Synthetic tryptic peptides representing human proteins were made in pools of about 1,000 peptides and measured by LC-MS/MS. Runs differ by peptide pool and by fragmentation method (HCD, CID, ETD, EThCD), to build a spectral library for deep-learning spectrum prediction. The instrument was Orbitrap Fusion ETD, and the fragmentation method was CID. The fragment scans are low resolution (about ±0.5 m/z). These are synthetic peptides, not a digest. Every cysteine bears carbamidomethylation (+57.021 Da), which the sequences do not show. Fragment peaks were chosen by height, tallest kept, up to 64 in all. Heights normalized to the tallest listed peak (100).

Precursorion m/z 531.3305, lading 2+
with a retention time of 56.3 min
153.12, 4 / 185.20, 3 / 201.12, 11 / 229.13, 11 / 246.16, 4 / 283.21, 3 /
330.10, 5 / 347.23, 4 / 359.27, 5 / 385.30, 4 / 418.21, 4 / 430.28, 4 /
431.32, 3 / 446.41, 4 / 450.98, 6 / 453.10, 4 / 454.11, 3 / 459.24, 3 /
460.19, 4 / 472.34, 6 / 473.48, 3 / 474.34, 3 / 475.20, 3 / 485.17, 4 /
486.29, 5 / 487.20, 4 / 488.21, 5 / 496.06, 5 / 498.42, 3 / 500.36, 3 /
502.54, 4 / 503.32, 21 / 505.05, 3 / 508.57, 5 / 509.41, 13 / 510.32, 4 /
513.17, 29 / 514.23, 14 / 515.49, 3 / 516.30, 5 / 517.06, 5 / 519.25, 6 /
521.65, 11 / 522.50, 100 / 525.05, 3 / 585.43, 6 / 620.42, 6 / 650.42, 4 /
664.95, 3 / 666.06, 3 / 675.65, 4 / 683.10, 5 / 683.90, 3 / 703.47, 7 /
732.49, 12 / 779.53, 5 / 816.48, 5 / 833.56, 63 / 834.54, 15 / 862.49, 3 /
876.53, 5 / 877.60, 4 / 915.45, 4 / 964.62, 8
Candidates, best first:
1. PMTFLLLVK: confident, 99%
Precursor error: +10.3 ppm
Peptide ends: one end was not made by the enzyme
Residues the ladder does not order: none
What each peak is: 246.16 y2, 359.27 y3, 472.34 y4, 585.43 y5, 732.49 y6, 833.56 y7, 964.62 y8, 229.13 b2, 330.10 b3, 703.47 b6, 915.45 b8, 459.24 b4-18, 201.12 a2, 522.50 precursor-18^2, 834.54 y7 isotope